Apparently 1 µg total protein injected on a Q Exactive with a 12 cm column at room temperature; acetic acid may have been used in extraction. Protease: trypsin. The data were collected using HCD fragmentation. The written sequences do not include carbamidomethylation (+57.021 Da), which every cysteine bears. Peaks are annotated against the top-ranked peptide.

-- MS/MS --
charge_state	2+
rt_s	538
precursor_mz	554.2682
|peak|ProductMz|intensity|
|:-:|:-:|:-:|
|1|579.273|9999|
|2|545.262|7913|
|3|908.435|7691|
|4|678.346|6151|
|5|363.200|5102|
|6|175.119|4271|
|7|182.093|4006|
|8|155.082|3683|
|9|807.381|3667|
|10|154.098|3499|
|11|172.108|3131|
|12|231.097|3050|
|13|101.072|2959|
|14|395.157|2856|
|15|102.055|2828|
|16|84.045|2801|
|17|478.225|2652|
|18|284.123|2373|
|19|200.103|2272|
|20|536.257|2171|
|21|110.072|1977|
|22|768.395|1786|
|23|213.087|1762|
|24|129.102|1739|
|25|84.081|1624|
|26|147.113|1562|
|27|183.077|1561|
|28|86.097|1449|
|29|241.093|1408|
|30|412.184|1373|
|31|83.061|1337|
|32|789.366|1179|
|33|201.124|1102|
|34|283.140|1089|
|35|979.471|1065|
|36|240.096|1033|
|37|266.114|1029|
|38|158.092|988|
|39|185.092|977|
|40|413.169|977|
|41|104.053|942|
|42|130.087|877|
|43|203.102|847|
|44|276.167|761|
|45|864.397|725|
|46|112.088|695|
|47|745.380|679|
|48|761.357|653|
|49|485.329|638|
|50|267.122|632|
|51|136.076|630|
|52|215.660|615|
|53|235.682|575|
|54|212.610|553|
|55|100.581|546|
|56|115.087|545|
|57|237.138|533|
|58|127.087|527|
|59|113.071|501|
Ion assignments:
m/z 175.119: y1 +R
m/z 276.167: y2 +T
m/z 363.200: y3 +S
m/z 478.225: y4 +D
m/z 579.273: y5 +T
m/z 678.346: y6 +V
m/z 807.381: y7 +E
m/z 908.435: y8 +T
m/z 979.471: y9 +A
m/z 200.103: b2 +QA
m/z 158.092: y1-NH3
m/z 182.093: b2-H2O
m/z 183.077: b2-NH3
m/z 283.140: b3-H2O
m/z 284.123: b3-NH3
m/z 412.184: b4-H2O
m/z 413.169: b4-NH3
m/z 101.072: a1
m/z 172.108: a2
m/z 545.262: p-H2O++
m/z 201.124: int. VT
m/z 203.102: int. TE-CO
m/z 213.087: int. TE-H2O
m/z 231.097: int. TE
m/z 84.045: imm E-H2O
m/z 102.055: imm E
m/z 112.088: imm R-NH3
Top hit: QATEVTDSTR - confident
Chemical formula: C43H74N14O20
Calculated mass: 1106.5204 Da
Mass error: +1.3 ppm
Cleavages seen: 9 of 9
Order not fixed by the main ion series: none